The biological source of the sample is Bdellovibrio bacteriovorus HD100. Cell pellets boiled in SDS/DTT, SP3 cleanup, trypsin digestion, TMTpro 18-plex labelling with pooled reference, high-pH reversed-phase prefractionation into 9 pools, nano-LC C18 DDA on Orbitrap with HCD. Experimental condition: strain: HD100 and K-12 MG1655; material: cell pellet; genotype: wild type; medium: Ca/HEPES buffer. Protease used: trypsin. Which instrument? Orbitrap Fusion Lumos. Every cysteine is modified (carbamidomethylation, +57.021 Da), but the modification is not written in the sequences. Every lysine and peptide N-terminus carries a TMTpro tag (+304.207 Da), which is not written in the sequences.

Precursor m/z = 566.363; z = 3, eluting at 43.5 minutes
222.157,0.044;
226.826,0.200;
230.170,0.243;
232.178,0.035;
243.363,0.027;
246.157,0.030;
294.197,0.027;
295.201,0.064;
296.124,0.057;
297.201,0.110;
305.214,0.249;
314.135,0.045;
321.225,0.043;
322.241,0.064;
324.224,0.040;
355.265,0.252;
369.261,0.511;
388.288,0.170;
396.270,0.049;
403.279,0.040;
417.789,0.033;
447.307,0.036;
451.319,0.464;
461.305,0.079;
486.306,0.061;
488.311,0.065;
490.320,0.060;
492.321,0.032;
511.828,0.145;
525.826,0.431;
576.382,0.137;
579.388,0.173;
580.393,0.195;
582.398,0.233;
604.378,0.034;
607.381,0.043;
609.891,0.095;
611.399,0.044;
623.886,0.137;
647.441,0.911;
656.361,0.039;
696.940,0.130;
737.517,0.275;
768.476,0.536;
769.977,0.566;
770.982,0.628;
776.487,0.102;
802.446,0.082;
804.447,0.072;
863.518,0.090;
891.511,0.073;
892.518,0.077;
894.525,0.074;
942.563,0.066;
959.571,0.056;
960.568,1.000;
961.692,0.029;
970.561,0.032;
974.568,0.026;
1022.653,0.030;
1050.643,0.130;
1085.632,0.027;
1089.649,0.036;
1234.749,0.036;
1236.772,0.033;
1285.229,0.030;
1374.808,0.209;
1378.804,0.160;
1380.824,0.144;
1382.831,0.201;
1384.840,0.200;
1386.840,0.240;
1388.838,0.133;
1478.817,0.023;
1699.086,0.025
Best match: KPSEPVK 0.99
Mods: only the fixed ones; Elemental formula: C59[13C]21H136N12[15N]6O20; Share of listed intensity explained: 41%; Cleavages seen: 5 of 6; Taxon: Bdellovibrio bacteriovorus; Precursor neutral mass: 1696.067 Da; Residues the ladder does not order: P5-V6
Annotation: 960.568 [y(6)], 647.441 [y(3)], 369.261 [b(1)++], 451.319 [y(1)], 525.826 [b(4)++], 737.517 [b(1)], 305.214 [tag ion], 623.886 [b(6)++], 1050.643 [b(4)], 776.487 [y(4)], 863.518 [y(5)], 461.305 [b(3)++], 942.563 [y(6)-H2O], 296.124 [internal-PSE-H2O], 314.135 [internal-PSE], 324.224 [y(3)++], 417.789 [b(2)++], 1022.653 [a(4)]